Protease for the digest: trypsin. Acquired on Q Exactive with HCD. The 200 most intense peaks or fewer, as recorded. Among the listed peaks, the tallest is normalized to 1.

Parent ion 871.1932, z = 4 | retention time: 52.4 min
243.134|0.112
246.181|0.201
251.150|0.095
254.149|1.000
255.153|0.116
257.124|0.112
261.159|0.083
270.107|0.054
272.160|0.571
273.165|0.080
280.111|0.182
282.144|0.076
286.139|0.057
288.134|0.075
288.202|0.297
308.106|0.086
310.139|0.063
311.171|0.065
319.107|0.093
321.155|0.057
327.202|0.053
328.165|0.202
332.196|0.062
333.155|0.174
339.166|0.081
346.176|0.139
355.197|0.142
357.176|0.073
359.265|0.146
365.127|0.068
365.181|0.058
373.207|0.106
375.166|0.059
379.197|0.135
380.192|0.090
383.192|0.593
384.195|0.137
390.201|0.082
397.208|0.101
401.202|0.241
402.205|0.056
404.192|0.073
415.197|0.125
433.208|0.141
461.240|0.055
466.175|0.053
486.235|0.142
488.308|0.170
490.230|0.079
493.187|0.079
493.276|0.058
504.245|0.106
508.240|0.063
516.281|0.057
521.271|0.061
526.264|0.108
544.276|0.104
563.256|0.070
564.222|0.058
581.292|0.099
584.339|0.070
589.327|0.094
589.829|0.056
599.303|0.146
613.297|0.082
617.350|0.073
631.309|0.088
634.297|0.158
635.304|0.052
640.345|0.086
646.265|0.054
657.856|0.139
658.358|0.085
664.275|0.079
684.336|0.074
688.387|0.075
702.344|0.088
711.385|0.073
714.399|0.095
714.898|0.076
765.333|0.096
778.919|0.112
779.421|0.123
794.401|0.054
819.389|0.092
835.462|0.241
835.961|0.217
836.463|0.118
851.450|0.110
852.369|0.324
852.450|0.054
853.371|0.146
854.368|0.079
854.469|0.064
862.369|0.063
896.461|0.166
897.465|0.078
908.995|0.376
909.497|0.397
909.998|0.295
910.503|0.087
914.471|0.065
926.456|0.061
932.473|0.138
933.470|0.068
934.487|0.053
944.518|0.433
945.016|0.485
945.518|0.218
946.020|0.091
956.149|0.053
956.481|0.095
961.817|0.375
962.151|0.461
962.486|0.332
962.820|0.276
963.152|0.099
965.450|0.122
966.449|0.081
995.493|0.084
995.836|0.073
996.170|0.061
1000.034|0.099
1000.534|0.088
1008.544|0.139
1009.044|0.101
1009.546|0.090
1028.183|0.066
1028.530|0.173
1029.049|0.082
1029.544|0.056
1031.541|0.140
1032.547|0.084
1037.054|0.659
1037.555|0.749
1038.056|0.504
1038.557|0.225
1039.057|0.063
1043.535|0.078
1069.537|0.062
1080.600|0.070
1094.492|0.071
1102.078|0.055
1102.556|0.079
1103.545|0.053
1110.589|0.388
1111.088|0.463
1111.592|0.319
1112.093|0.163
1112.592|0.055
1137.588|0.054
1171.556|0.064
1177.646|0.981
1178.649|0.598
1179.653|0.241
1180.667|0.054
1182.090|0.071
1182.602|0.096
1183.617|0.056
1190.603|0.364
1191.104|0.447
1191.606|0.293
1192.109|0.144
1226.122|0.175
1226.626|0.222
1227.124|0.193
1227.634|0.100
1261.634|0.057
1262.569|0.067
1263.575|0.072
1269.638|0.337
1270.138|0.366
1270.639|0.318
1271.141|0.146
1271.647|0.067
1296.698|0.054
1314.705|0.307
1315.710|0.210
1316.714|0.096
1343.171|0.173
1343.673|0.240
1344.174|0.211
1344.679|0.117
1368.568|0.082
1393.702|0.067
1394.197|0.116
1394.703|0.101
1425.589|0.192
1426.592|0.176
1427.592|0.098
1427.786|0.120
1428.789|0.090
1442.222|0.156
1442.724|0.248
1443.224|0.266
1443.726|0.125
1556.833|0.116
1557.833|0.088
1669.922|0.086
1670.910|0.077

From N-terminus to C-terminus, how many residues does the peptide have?
Residue count: 31.

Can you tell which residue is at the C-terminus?
K, that is, lysine.

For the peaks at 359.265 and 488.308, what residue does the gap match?
The peaks are 129.043 apart, matching glutamate (E) with residue mass 129.043.

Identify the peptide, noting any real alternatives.
GITEPTPTFSAC(+57.02)FGQAFLELHPTKYAEELVK
Probability: 99%

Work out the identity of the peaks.
b3-H2O (254.149) | y10 (1177.646) | y18 2+ 13C (1037.555) | y18 2+ (1037.054) | y10 13C (1178.649) | b4-H2O (383.192) | b3 (272.160) | y18 2+ 13C2 (1038.056) | y16 2+ 13C (945.016) | y19 2+ 13C (1111.088) | y25 3+ 13C (962.151) | y20 2+ 13C (1191.104) | y16 2+ (944.518) | y15 2+ 13C (909.497) | y19 2+ (1110.589) | y15 2+ (908.995) | y25 3+ (961.817) | y22 2+ 13C (1270.138) | y20 2+ (1190.603) | y22 2+ (1269.638) | y25 3+ 13C2 (962.486) | y19 2+ 13C2 (1111.592) | y22 2+ 13C2 (1270.639) | y11 (1314.705) | y15 2+ 13C2 (909.998) | y20 2+ 13C2 (1191.606) | y25 3+ 13C3 (962.820) | y25 2+ 13C2 (1443.224) | y25 2+ 13C (1442.724) | y10 13C2 (1179.653) | y14 2+ (835.462) | b4 (401.202) | y23 2+ 13C (1343.673) | y18 2+ 13C3 (1038.557) | y21 2+ 13C (1226.626) | y16 2+ 13C2 (945.518) | y14 2+ 13C (835.961) | y23 2+ 13C2 (1344.174) | y11 13C (1315.710) | int PTF-H2O (328.165) | y2 (246.181) | y21 2+ 13C2 (1227.124) | int C(+57.02)F-CO (280.111) | y21 2+ (1226.122) | int FGQ (333.155) | y23 2+ (1343.171) | y4 (488.308) | y19 2+ 13C3 (1112.093) | y25 2+ (1442.222) | y22 2+ 13C3 (1271.141) | y3 (359.265) | b6 (599.303) | y20 2+ 13C3 (1192.109) | int PTFS (433.208) | y17 2+ (1008.544) | y11 2+ (657.856) | int PTF (346.176) | b4-H2O 13C (384.195) | y25 2+ 13C3 (1443.726) | y13 2+ 13C (779.421) | y12 (1427.786) | y14 2+ 13C2 (836.463) | y23 2+ 13C3 (1344.679) | y24 2+ 13C (1394.197) | y13 (1556.833) | b3-H2O 13C (255.153) | y13 2+ (778.919) | int GQA (257.124) | int LE (243.134) | y7 (851.450) | int PTFSA (504.245) | a4 (373.207) | int PTPTF (544.276) | y17 2+ 13C (1009.044) | y24 2+ 13C2 (1394.703) | int PTPT (397.208) | y21 2+ 13C3 (1227.634) | b6-H2O (581.292) | y17-NH3 2+ (1000.034) | y20-NH3 2+ 13C (1182.602) | y11 13C2 (1316.714) | y12 2+ (714.399) | int LH (251.150) | y10 2+ (589.327) | int SAC(+57.02) (319.107) | y16 2+ 13C3 (946.020) | int ELH (380.192) | y12 13C (1428.789) | y17 2+ 13C2 (1009.546) | y17-NH3 2+ 13C (1000.534) | y13 13C (1557.833) | int PTPTFS (631.309) | y15 2+ 13C3 (910.503) | int C(+57.02)F (308.106) | y14 (1669.922) | y11 2+ 13C (658.358) | y26 3+ (995.493) | int FL (261.159) | int FLE (390.201) | b3 13C (273.165) | int PTFSAC(+57.02) (664.275) | int C(+57.02)FGQ (493.187) | y12 2+ 13C (714.898) | y6 (688.387) | int FGQA (404.192) | y26 3+ 13C (995.836) | y5 (617.350) | b12 13C (1263.575) | y20-NH3 2+ (1182.090) | y9 (1080.600) | int C(+57.02)FG (365.127) | b12 (1262.569) | y24 2+ (1393.702) | int AFL (332.196) | y26 3+ 13C2 (996.170) | b9-H2O (926.456) | int LELH (493.276) | y10 2+ 13C (589.829) | b4 13C (402.205) | int AFLE (461.240) | y19-NH3 2+ (1102.078) | y7 13C (852.450) | y11-H2O (1296.698) | y10 13C3 (1180.667) | int PTK (327.202) | int FSAC(+57.02) (466.175)

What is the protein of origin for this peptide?
Phosphoenolpyruvate carboxykinase (ATP) (pckA, C7GDF5), residues 391 to 421.

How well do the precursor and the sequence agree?
Theoretical m/z = 871.1892, thus error = +4.6 ppm.

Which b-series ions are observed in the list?
b3, b4, b6 and b12.

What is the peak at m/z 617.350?
The annotation at m/z 617.350 is y5, which stands for the last 5 residues (EELVK), charge 1+.